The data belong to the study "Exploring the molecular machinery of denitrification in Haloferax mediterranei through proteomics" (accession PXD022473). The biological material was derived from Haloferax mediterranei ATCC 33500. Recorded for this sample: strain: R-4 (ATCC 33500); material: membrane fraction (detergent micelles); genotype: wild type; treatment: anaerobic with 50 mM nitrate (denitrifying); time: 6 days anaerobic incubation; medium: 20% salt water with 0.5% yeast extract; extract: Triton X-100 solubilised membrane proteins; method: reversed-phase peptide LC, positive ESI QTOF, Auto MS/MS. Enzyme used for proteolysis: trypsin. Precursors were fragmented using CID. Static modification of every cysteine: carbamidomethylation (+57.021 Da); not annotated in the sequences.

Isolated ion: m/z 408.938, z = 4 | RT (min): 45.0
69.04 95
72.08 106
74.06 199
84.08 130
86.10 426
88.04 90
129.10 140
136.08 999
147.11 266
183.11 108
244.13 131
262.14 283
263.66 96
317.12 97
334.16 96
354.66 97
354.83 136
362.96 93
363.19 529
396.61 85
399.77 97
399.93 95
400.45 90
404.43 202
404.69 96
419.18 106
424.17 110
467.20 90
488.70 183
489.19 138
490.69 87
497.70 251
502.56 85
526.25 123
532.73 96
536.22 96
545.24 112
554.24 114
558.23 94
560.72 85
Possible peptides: {"EVYIGQHELYTDK, carrying a potassium ion in place of a proton (+37.956 Da) at an undetermined site": 0.90}
Source protein: Copper-containing nitrite reductase (aniA, I3R6L2)
Residues: 201-213
Matched peaks: 147.11 y1, 74.06 y1 2+, 262.14 y2, 363.19 y3, 526.25 y4, 536.22 y8 2+, 497.70 b8 2+, 554.24 b9 2+, 129.10 y1-H2O, 244.13 y2-H2O, 488.70 b8-H2O 2+, 489.19 b8-NH3 2+, 545.24 b9-H2O 2+, 404.43 p-H2O 4+, 404.69 p-NH3 4+, 72.08 imm(V), 84.08 imm(K-NH3), 86.10 imm(L/I), 136.08 imm(Y)